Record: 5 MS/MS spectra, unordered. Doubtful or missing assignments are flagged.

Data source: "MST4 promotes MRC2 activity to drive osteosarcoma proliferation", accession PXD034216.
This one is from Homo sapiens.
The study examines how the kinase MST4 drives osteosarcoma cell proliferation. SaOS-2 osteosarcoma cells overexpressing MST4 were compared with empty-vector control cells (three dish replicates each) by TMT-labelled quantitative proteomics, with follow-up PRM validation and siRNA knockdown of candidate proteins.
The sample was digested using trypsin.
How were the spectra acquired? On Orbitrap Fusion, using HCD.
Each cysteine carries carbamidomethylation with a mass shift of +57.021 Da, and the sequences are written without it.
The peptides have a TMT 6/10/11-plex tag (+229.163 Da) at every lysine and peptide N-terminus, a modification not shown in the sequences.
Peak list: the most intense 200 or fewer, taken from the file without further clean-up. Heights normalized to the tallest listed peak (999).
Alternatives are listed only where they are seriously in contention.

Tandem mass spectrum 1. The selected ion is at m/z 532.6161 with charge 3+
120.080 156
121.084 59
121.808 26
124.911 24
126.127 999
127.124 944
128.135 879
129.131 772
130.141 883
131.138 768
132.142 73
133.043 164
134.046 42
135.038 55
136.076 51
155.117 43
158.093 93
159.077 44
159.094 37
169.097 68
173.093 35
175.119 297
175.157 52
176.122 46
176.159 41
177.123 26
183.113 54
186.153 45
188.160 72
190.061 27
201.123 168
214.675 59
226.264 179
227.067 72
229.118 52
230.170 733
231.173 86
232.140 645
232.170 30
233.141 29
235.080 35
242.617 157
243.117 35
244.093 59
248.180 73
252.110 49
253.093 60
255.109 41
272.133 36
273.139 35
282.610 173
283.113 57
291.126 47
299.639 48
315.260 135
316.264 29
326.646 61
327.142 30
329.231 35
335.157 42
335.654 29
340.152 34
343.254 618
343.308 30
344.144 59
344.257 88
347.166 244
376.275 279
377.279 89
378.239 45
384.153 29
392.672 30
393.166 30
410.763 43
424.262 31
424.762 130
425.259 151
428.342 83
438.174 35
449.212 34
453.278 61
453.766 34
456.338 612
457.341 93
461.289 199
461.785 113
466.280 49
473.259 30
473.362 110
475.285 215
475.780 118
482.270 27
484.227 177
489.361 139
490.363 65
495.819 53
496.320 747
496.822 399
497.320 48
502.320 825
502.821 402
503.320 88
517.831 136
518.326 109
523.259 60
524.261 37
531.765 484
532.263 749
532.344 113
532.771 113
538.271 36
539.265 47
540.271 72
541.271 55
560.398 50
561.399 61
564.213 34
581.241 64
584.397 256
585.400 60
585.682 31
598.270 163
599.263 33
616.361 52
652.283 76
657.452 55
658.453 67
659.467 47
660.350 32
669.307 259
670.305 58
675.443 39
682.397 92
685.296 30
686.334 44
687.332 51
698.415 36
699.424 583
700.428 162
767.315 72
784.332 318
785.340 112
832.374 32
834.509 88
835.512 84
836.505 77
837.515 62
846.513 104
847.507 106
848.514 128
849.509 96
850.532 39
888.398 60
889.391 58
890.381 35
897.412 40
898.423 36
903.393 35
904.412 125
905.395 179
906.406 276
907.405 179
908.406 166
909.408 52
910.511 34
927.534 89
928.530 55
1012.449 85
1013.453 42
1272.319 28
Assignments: [(175.119, "y1"), (232.140, "y2"), (347.166, "y3"), (484.227, "y4"), (242.617, "y4++"), (598.270, "y5"), (299.639, "y5++"), (669.307, "y6"), (335.157, "y6++"), (784.332, "y7"), (392.672, "y7++"), (897.412, "y8"), (449.212, "y8++"), (1012.449, "y9"), (343.254, "b1"), (456.338, "b2"), (584.397, "b3"), (699.424, "b4"), (927.534, "b6"), (158.093, "y1-NH3"), (581.241, "y5-NH3"), (291.126, "y5-NH3++"), (652.283, "y6-NH3"), (326.646, "y6-NH3++"), (384.153, "y7-NH3++"), (682.397, "b4-NH3"), (910.511, "b6-NH3"), (315.260, "a1"), (428.342, "a2"), (344.144, "internal N(+0.98)LD"), (438.174, "internal DANH"), (230.170, "whole tag"), (126.127, "reporter ion"), (127.124, "reporter ion"), (128.135, "reporter ion"), (129.131, "reporter ion"), (130.141, "reporter ion"), (131.138, "reporter ion"), (132.142, "reporter ion 13C"), (176.122, "y1 13C"), (231.173, "whole tag 13C"), (233.141, "y2 13C"), (243.117, "y4++ 13C"), (316.264, "a1 13C"), (344.257, "b1 13C"), (457.341, "b2 13C"), (585.400, "b3 13C"), (670.305, "y6 13C"), (700.428, "b4 13C"), (785.340, "y7 13C"), (898.423, "y8 13C"), (928.530, "b6 13C"), (1013.453, "y9 13C")]
ID: LIQN(+0.98)LDANHDGR (prob. 99%)
Protein: Protein S100-A16 (S100A16, Q96FQ6) | Protein positions: 62-73 | Residues the ladder does not order: none

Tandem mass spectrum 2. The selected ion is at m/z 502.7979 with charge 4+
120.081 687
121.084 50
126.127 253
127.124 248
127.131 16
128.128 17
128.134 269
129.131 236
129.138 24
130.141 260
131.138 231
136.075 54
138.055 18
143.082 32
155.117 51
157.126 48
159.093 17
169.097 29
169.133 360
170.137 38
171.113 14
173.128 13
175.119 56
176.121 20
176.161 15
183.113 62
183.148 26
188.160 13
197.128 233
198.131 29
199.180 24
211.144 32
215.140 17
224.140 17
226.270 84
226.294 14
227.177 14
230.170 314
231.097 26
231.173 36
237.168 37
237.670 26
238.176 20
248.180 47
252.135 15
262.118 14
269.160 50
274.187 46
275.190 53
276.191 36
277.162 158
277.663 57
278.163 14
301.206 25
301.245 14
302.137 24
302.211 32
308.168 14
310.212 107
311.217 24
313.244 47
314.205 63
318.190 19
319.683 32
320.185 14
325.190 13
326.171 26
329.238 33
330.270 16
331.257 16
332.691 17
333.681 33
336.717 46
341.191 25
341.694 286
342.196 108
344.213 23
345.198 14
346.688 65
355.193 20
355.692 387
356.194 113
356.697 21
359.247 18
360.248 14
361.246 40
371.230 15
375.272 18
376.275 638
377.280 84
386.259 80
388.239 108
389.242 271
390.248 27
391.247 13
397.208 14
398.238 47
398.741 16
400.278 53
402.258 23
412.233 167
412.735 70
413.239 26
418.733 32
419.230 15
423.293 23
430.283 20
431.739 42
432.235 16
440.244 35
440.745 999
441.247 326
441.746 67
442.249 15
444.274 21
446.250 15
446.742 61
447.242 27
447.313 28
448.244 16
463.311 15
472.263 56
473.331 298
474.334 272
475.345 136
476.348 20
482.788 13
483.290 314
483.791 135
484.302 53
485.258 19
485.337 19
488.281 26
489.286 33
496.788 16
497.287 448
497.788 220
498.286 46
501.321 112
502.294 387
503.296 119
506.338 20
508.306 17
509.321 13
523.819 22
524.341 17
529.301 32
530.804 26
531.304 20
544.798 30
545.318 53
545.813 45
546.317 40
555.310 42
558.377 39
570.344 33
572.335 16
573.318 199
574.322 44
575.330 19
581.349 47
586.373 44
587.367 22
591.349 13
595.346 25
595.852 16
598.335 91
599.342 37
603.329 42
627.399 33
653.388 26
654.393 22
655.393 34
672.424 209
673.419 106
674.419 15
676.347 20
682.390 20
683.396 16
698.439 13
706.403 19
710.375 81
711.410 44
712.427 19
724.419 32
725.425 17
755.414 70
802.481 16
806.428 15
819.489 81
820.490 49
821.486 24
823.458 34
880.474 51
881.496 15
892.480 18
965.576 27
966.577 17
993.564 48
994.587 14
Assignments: [(376.275, "y1"), (475.345, "y2"), (238.176, "y2++"), (558.377, "y3"), (672.424, "y4"), (336.717, "y4++"), (819.489, "y5"), (508.306, "y7++"), (344.213, "b2"), (573.318, "b4"), (710.375, "b5"), (355.692, "b5++"), (823.458, "b6"), (412.233, "b6++"), (880.474, "b7"), (440.745, "b7++"), (993.564, "b8"), (497.287, "b8++"), (595.346, "b10++"), (359.247, "y1-NH3"), (655.393, "y4-NH3"), (555.310, "b4-H2O"), (346.688, "b5-H2O++"), (806.428, "b6-NH3"), (431.739, "b7-H2O++"), (432.235, "b7-NH3++"), (488.281, "b8-H2O++"), (444.274, "a3"), (965.576, "a8"), (155.117, "internal T(-18.01)V-CO"), (169.133, "internal PV-CO"), (171.113, "internal LG"), (183.113, "internal T(-18.01)V"), (183.148, "internal LP-CO"), (197.128, "internal PV"), (211.144, "internal LP"), (262.118, "internal FN"), (308.168, "internal HLG"), (310.212, "internal LPV"), (120.081, "immonium F"), (230.170, "whole tag"), (126.127, "reporter ion"), (127.124, "reporter ion"), (127.131, "reporter ion"), (128.128, "reporter ion"), (128.134, "reporter ion"), (129.131, "reporter ion"), (129.138, "reporter ion"), (130.141, "reporter ion"), (131.138, "reporter ion"), (121.084, "immonium F 13C"), (170.137, "internal PV-CO 13C"), (198.131, "internal PV 13C"), (231.173, "whole tag 13C"), (311.217, "internal LPV 13C"), (356.194, "b5++ 13C"), (356.697, "b5++ 13C2"), (377.280, "y1 13C"), (412.735, "b6++ 13C"), (413.239, "b6++ 13C2"), (441.247, "b7++ 13C"), (441.746, "b7++ 13C2"), (442.249, "b7++ 13C3"), (476.348, "y2 13C"), (497.788, "b8++ 13C"), (498.286, "b8++ 13C2"), (574.322, "b4 13C"), (575.330, "b4 13C2"), (595.852, "b10++ 13C"), (820.490, "y5 13C"), (821.486, "y5 13C2"), (966.577, "a8 13C")]
ID: GGQTHLGLPVFNT(-18.01)VK (prob. 90%)
Protein: Succinate--CoA ligase [ADP/GDP-forming] subunit alpha, mitochondrial (SUCLG1, P53597) | Protein positions: 91-105 | Residues the ladder does not order: G1-G2, Q3-T4, P9-V10

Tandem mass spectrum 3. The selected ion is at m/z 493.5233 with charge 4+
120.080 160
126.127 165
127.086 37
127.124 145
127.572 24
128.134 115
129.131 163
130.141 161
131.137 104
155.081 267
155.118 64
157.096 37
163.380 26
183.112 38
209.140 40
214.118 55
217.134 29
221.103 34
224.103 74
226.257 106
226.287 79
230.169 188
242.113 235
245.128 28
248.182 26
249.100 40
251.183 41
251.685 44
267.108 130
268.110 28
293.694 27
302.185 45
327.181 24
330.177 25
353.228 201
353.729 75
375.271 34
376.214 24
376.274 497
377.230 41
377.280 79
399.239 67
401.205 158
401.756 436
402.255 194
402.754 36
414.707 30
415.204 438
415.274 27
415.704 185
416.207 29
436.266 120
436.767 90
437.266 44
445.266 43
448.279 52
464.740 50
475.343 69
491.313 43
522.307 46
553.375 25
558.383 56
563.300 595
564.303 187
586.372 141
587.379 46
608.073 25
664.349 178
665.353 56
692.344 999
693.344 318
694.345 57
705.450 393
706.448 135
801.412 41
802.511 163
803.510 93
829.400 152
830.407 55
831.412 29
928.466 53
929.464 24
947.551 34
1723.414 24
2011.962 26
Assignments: [(376.274, "y1"), (475.343, "y2"), (558.383, "y3"), (705.450, "y4"), (353.228, "y4++"), (802.511, "y5"), (401.756, "y5++"), (445.266, "y6++"), (522.307, "y8++"), (448.279, "b2"), (563.300, "b3"), (692.344, "b4"), (829.400, "b5"), (415.204, "b5++"), (928.466, "b6"), (464.740, "b6++"), (436.266, "y6-H2O++"), (664.349, "a4"), (801.412, "a5"), (127.086, "internal PG-CO"), (155.081, "internal PG"), (155.118, "internal T(-18.01)V-CO"), (183.112, "internal T(-18.01)V"), (217.134, "internal PF-CO"), (224.103, "internal PGS-H2O"), (242.113, "internal PGS"), (245.128, "internal PF"), (249.100, "internal EH-H2O"), (267.108, "internal EH"), (120.080, "immonium F"), (230.169, "whole tag"), (126.127, "reporter ion"), (127.124, "reporter ion"), (128.134, "reporter ion"), (129.131, "reporter ion"), (130.141, "reporter ion"), (131.137, "reporter ion"), (268.110, "internal EH 13C"), (353.729, "y4++ 13C"), (377.280, "y1 13C"), (402.255, "y5++ 13C"), (402.754, "y5++ 13C2"), (415.704, "b5++ 13C"), (416.207, "b5++ 13C2"), (436.767, "y6-H2O++ 13C"), (437.266, "y6-H2O++ 13C2"), (564.303, "b3 13C"), (665.353, "a4 13C"), (693.344, "b4 13C"), (694.345, "b4 13C2"), (706.448, "y4 13C"), (803.510, "y5 13C"), (830.407, "b5 13C"), (831.412, "b5 13C2"), (929.464, "b6 13C")]
ID: FADEHVPGSPFT(-18.01)VK (prob. 90%)
Protein: Filamin-B (FLNB, O75369) | Protein positions: 2075-2088 | Residues the ladder does not order: F1-A2, P7-G8

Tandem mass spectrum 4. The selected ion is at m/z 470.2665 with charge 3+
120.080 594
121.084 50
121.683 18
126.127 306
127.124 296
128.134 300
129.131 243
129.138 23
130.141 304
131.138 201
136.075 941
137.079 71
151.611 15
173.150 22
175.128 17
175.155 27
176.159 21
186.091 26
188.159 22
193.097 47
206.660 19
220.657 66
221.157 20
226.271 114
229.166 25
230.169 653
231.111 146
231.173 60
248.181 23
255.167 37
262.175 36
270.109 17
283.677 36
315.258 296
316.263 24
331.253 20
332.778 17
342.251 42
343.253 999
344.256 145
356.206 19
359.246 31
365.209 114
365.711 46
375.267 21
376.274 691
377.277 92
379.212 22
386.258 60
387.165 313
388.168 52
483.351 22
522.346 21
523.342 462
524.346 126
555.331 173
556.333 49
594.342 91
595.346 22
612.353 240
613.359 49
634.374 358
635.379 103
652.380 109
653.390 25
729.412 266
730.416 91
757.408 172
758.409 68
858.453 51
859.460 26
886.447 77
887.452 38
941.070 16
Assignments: none
ID: not identified

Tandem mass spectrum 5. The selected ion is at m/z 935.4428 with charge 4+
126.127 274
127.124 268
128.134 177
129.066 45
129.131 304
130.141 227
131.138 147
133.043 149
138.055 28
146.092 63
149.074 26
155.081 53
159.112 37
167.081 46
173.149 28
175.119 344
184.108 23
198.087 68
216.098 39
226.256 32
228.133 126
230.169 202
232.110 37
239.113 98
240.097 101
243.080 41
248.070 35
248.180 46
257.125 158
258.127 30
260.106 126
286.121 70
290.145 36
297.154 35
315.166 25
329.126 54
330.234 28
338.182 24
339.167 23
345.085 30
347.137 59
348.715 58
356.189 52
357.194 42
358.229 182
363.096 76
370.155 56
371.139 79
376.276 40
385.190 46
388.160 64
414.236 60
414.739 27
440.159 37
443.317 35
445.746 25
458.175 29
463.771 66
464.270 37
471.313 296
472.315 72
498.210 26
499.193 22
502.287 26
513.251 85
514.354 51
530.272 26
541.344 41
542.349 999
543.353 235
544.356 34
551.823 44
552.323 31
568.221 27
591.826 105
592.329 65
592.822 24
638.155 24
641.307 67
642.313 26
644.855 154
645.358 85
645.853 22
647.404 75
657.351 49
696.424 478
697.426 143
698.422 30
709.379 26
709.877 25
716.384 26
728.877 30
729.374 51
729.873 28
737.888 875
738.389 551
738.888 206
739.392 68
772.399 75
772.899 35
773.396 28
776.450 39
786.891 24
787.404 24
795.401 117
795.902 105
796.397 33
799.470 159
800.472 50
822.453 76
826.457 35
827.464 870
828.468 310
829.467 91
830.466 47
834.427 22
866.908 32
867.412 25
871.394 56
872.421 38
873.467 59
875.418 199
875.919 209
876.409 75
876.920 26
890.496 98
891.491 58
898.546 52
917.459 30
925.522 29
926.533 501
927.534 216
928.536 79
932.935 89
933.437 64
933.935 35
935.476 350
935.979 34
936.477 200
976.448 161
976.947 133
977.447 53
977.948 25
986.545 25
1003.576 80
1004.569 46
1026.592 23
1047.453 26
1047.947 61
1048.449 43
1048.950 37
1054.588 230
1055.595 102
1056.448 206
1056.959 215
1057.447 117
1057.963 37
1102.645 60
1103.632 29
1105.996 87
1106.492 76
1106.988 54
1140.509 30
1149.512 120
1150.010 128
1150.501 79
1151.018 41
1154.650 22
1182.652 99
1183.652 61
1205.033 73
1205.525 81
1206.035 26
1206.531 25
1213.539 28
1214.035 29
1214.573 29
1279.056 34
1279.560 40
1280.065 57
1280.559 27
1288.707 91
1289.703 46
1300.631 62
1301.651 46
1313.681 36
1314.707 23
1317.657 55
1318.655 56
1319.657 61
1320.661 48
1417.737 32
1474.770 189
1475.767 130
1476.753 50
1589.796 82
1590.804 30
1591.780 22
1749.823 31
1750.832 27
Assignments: [(175.119, "y1"), (290.145, "y2"), (647.404, "y3"), (776.450, "y4"), (890.496, "y5"), (445.746, "y5++"), (1003.576, "y6"), (502.287, "y6++"), (1102.645, "y7"), (551.823, "y7++"), (1288.707, "y9"), (644.855, "y9++"), (1417.737, "y10"), (709.379, "y10++"), (1474.770, "y11"), (737.888, "y11++"), (1589.796, "y12"), (795.401, "y12++"), (1749.823, "y13"), (875.418, "y13++"), (932.935, "y14++"), (976.448, "y15++"), (1105.996, "y17++"), (1149.512, "y18++"), (1213.539, "y19++"), (1279.056, "y20++"), (358.229, "b1"), (471.313, "b2"), (542.349, "b3"), (696.424, "b5"), (827.464, "b6"), (926.533, "b7"), (1054.588, "b8"), (1182.652, "b9"), (1313.681, "b10"), (873.467, "y5-NH3"), (986.545, "y6-NH3"), (728.877, "y11-H2O++"), (729.374, "y11-NH3++"), (786.891, "y12-NH3++"), (866.908, "y13-NH3++"), (1047.453, "y16-H2O++"), (1047.947, "y16-NH3++"), (1140.509, "y18-H2O++"), (1205.033, "y19-NH3++"), (330.234, "a1"), (443.317, "a2"), (514.354, "a3"), (799.470, "a6"), (1026.592, "a8"), (1154.650, "a9"), (155.081, "internal PG"), (198.087, "internal QS-H2O"), (216.098, "internal QS"), (228.133, "internal VQ"), (232.110, "internal QM-CO"), (248.070, "internal CS"), (257.125, "internal QQ"), (260.106, "internal QM"), (286.121, "internal PGM"), (297.154, "internal QSV-H2O"), (315.166, "internal QSV"), (329.126, "internal MQS-H2O"), (345.085, "internal CSD-H2O"), (347.137, "internal MQS"), (363.096, "internal CSD"), (385.190, "internal PGMV"), (513.251, "internal PGMVQ"), (641.307, "internal PGMVQQ"), (133.043, "immonium C(cam)"), (230.169, "whole tag"), (126.127, "reporter ion"), (127.124, "reporter ion"), (128.134, "reporter ion"), (129.131, "reporter ion"), (130.141, "reporter ion"), (131.138, "reporter ion"), (258.127, "internal QQ 13C"), (472.315, "b2 13C"), (543.353, "b3 13C"), (544.356, "b3 13C2"), (552.323, "y7++ 13C"), (642.313, "internal PGMVQQ 13C"), (645.358, "y9++ 13C"), (697.426, "b5 13C"), (709.877, "y10++ 13C"), (729.873, "y11-NH3++ 13C"), (738.389, "y11++ 13C"), (738.888, "y11++ 13C2"), (739.392, "y11++ 13C3"), (795.902, "y12++ 13C"), (796.397, "y12++ 13C2"), (800.472, "a6 13C"), (828.468, "b6 13C"), (829.467, "b6 13C2"), (830.466, "b6 13C3"), (867.412, "y13-NH3++ 13C"), (875.919, "y13++ 13C"), (891.491, "y5 13C"), (927.534, "b7 13C"), (928.536, "b7 13C2"), (933.437, "y14++ 13C"), (933.935, "y14++ 13C2"), (976.947, "y15++ 13C"), (977.447, "y15++ 13C2"), (977.948, "y15++ 13C3"), (1048.449, "y16-NH3++ 13C"), (1048.950, "y16-NH3++ 13C2"), (1055.595, "b8 13C"), (1106.492, "y17++ 13C"), (1106.988, "y17++ 13C2"), (1150.010, "y18++ 13C"), (1183.652, "b9 13C"), (1205.525, "y19-NH3++ 13C"), (1206.035, "y19-NH3++ 13C2"), (1206.531, "y19-NH3++ 13C3"), (1214.035, "y19++ 13C"), (1279.560, "y20++ 13C"), (1280.065, "y20++ 13C2"), (1280.559, "y20++ 13C3"), (1289.703, "y9 13C"), (1475.767, "y11 13C"), (1590.804, "y12 13C"), (1750.832, "y13 13C")]
ID: QLAPGMVQQMQSVCSDCN(+0.98)GEGEVINEKDR (prob. 99%)
Protein: DnaJ homolog subfamily A member 2 (DNAJA2, O60884) | Protein positions: 173-201 | Residues the ladder does not order: P4-G5, V13-C14, G21-E22